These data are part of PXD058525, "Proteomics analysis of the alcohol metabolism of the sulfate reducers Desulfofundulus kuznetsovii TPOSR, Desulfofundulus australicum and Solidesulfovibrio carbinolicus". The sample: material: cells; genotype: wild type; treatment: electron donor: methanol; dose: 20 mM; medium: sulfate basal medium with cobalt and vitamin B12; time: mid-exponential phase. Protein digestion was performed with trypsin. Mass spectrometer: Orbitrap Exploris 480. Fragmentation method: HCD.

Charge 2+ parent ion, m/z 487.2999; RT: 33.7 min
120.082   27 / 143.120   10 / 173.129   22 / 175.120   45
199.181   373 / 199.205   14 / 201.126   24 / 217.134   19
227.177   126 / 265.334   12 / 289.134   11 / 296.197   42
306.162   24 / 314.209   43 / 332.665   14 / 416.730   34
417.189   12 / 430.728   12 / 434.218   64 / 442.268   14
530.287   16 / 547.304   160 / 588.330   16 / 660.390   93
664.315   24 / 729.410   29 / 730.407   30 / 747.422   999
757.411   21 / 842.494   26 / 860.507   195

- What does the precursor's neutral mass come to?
  Multiplying (m/z − 1.00728) by 2 gives a neutral mass of 972.585 Da.

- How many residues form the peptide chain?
  A total of 8 residues.

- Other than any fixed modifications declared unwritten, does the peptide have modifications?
  No, nothing to report.

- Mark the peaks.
  173.129 internal LS-CO; 175.120 y1; 199.181 a2; 201.126 internal LS; 227.177 b2; 289.134 y2-NH3; 296.197 b3-H2O; 306.162 y2; 314.209 b3; 417.189 y3-NH3; 434.218 y3; 442.268 internal SLLQ; 547.304 y4; 660.390 y5; 729.410 y6-H2O; 747.422 y6; 842.494 y7-H2O; 860.507 y7

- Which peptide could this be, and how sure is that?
  ILSLLQMR
Reliability: confident

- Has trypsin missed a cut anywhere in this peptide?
  There are none.

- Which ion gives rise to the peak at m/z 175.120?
  The signal at m/z 175.120 is annotated y1: the last residue (R), charge 1+.

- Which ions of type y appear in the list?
  y1, y2, y3, y4, y5, y6 and y7.